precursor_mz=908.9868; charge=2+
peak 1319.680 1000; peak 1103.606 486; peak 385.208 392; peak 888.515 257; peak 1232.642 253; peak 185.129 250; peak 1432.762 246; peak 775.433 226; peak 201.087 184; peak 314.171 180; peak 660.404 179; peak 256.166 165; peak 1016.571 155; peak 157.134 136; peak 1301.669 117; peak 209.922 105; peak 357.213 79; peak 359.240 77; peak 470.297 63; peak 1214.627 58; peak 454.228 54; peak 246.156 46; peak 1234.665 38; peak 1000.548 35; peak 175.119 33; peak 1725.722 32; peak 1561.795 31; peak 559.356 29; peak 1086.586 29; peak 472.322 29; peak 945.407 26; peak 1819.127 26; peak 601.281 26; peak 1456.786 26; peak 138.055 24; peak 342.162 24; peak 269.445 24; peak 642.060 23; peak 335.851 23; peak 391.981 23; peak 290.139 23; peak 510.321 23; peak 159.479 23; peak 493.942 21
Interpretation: ALAEISESQIDTSLLAR [confident, 99%]
PTMs: none; Mass error: +0.7 ppm; Backbone bonds with an ion: 15 of 16; Taxon: Nitrososphaera viennensis
Assignments:
* 157.134 = a2+
* 175.119 = y1+
* 185.129 = b2+
* 201.087 = internal AE
* 246.156 = y2+
* 256.166 = b3+
* 314.171 = internal LAE
* 357.213 = a4+
* 359.240 = y3+
* 385.208 = b4+
* 472.322 = y4+
* 559.356 = y5+
* 660.404 = y6+
* 775.433 = y7+
* 888.515 = y8+
* 1016.571 = y9+
* 1086.586 = y10-NH3+
* 1103.606 = y10+
* 1214.627 = y11-H2O+
* 1232.642 = y11+
* 1301.669 = y12-H2O+
* 1319.680 = y12+
* 1432.762 = y13+
* 1561.795 = y14+

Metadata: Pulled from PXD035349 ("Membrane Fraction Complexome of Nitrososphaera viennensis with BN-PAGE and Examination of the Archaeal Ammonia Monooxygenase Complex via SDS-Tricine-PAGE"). The sample was sourced from Nitrososphaera viennensis EN76. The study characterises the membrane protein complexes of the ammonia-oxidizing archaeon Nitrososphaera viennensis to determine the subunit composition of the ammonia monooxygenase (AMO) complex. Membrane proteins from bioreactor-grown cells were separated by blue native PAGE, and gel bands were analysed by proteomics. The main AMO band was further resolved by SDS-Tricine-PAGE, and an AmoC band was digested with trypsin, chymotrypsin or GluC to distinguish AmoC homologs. Experimental condition: strain: EN76; material: membrane fraction; medium: freshwater medium with ammonium chloride and pyruvate; setting: continuous bioreactor culture; extract: n-dodecyl-beta-D-maltoside solubilised membrane proteins, gel bands. The digesting enzyme was trypsin. What were the spectra measured on? Q Exactive HF. Charge deconvolution was applied to those fragments whose charge was readable.